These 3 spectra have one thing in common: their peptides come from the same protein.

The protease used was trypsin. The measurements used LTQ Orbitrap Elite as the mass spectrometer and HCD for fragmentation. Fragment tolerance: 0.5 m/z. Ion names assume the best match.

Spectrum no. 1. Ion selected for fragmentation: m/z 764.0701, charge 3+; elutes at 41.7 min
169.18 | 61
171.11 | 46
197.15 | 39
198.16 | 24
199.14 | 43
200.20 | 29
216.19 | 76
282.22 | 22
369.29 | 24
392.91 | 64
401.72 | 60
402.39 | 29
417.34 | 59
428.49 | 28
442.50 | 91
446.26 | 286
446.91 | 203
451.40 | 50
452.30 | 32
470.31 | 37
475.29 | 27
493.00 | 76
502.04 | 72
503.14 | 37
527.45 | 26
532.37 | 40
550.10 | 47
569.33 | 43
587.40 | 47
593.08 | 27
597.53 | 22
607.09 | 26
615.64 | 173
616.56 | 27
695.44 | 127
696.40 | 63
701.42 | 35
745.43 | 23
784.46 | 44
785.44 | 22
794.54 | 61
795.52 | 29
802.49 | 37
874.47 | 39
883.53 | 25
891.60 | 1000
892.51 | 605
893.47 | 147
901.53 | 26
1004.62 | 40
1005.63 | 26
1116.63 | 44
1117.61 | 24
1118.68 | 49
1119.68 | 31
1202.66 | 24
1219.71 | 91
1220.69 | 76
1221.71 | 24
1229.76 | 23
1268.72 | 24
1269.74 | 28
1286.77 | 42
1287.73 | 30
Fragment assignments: [(417.34, "y4"), (532.37, "y5 +D"), (695.44, "y6 +Y"), (794.54, "y7 +V"), (891.60, "y8 +P"), (446.26, "y8++"), (1004.62, "y9 +I"), (1118.68, "y10 +N"), (1219.71, "y11 +T"), (171.11, "b2 +GL"), (369.29, "b4 +PT"), (470.31, "b5 +T"), (1286.77, "b13"), (1202.66, "y11-NH3"), (1268.72, "b13-H2O"), (1269.74, "b13-NH3"), (696.40, "y6 isotope"), (795.52, "y7 isotope"), (892.51, "y8 isotope"), (1005.63, "y9 isotope"), (1119.68, "y10 isotope"), (1220.69, "y11 isotope"), (1287.73, "b13 isotope")]
Proposed sequence: GLPTTSTVNTVTNIPVYDNGVK
Assignment confidence: 99%

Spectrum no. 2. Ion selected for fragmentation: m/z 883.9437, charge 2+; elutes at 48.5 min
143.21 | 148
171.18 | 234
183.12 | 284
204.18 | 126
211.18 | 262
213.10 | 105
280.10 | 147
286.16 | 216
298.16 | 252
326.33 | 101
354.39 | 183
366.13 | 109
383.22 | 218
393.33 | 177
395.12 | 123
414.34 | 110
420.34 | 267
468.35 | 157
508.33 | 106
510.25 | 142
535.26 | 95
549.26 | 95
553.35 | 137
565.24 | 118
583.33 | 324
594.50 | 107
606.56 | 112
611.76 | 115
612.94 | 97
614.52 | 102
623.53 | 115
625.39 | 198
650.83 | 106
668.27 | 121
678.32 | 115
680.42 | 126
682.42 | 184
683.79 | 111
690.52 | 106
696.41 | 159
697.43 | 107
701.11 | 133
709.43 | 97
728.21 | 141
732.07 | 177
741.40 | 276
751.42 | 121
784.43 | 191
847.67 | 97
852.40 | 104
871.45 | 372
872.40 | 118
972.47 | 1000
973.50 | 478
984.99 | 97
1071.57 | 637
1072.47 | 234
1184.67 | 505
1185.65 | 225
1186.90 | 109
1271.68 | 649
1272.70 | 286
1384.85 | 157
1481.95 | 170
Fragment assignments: [(204.18, "y2 +GK"), (420.34, "y4 +SE"), (784.43, "y7 +SNY"), (871.45, "y8 +S"), (972.47, "y9 +T"), (1071.57, "y10 +V"), (1184.67, "y11 +L"), (1271.68, "y12 +S"), (1384.85, "y13 +L"), (1481.95, "y14 +P"), (741.40, "y14++"), (171.18, "b2 +GI"), (286.16, "b3 +D"), (383.22, "b4 +P"), (696.41, "b7 +LSL"), (680.42, "y6-NH3"), (143.21, "a2"), (468.35, "a5"), (565.24, "y5-H2O or b6-H2O"), (583.33, "y5 or b6"), (872.40, "y8 isotope"), (973.50, "y9 isotope"), (1072.47, "y10 isotope"), (1185.65, "y11 isotope"), (1272.70, "y12 isotope")]
Proposed sequence: GIDPLSLVTSSNYSEGK
Assignment confidence: 99%

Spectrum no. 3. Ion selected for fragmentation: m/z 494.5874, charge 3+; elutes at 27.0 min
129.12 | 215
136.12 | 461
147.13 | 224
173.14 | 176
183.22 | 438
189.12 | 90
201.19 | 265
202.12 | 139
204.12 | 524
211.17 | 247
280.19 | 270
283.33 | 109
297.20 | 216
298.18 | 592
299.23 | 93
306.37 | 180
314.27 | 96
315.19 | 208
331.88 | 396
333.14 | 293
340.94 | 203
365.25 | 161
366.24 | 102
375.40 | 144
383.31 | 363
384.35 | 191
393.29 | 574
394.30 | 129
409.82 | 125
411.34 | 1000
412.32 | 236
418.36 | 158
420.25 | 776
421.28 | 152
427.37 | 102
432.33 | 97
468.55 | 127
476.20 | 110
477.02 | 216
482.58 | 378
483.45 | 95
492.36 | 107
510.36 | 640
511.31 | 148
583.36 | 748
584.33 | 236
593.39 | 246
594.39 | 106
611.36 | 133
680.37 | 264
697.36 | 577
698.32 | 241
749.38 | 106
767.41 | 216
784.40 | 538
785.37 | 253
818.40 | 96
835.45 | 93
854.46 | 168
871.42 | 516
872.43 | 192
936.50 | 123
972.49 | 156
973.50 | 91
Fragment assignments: [(147.13, "y1 +K"), (204.12, "y2 +G"), (333.14, "y3 +E"), (420.25, "y4 +S"), (583.36, "y5 +Y"), (697.36, "y6 +N"), (784.40, "y7 +S"), (871.42, "y8 +S"), (972.49, "y9 +T"), (211.17, "b2 +PL"), (298.18, "b3 +S"), (411.34, "b4 +L"), (510.36, "b5 +V"), (611.36, "b6 +T"), (129.12, "y1-H2O"), (315.19, "y3-H2O"), (280.19, "b3-H2O"), (492.36, "b5-H2O"), (183.22, "a2"), (383.31, "a4"), (136.12, "immonium Y"), (412.32, "b4 isotope"), (421.28, "y4 isotope"), (511.31, "b5 isotope"), (584.33, "y5 isotope"), (698.32, "y6 isotope"), (785.37, "y7 isotope"), (872.43, "y8 isotope"), (973.50, "y9 isotope")]
Proposed sequence: PLSLVTSSNYSEGK
Assignment confidence: 99%

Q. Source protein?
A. Endoglucanase G (celCCG, P37700, Ruminiclostridium cellulolyticum).

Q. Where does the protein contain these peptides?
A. GIDPLSLVTSSNYSEGK (543-559), PLSLVTSSNYSEGK (546-559), GLPTTSTVNTVTNIPVYDNGVK (622-643).

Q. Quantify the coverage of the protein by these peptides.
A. In residues: 39 of 725, or 5%.